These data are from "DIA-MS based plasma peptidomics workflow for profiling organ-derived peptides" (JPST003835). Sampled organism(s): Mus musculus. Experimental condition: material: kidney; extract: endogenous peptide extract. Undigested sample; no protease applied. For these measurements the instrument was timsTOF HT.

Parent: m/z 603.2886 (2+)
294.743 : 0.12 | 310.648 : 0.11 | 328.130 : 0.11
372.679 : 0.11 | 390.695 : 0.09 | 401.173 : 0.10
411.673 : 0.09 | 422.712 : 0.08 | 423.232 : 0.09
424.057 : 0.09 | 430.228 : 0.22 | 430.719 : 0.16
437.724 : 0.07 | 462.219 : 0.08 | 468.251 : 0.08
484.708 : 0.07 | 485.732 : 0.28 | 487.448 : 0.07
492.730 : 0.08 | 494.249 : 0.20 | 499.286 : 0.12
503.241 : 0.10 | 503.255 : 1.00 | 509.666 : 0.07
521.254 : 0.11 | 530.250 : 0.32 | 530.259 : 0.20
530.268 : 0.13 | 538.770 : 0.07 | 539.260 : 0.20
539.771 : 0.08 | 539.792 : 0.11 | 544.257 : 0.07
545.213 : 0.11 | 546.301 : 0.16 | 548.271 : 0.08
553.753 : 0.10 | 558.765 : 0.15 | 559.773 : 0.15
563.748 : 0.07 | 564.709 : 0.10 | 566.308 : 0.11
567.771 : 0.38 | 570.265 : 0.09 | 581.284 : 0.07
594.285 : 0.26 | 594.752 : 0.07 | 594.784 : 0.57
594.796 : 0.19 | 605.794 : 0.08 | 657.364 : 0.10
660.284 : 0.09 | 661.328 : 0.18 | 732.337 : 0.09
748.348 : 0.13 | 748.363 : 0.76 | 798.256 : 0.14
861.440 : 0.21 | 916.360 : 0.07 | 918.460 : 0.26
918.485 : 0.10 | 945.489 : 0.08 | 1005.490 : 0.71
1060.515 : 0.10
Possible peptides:
1. AESGLSDRKDQ, near certain
Formula: C47H80N16O21; Calculated monoisotopic mass: 1204.5684 Da; Precursor error: -4.8 ppm; Explained intensity: 50%; Backbone bonds with an ion: 8 of 10
Identified fragments: 422.712 [y7-NH3++] | 494.249 [y9-H2O++] | 503.255 [y9++] | 521.254 [b10-H2O++] | 530.259 [b10++] | 546.301 [y4+] | 558.765 [y10-H2O++] | 567.771 [y10++] | 594.285 [parent-H2O++] | 594.784 [parent-NH3++] | 660.284 [b7+] | 661.328 [y5+] | 748.363 [y6+] | 861.440 [y7+] | 918.460 [y8+] | 1005.490 [y9+]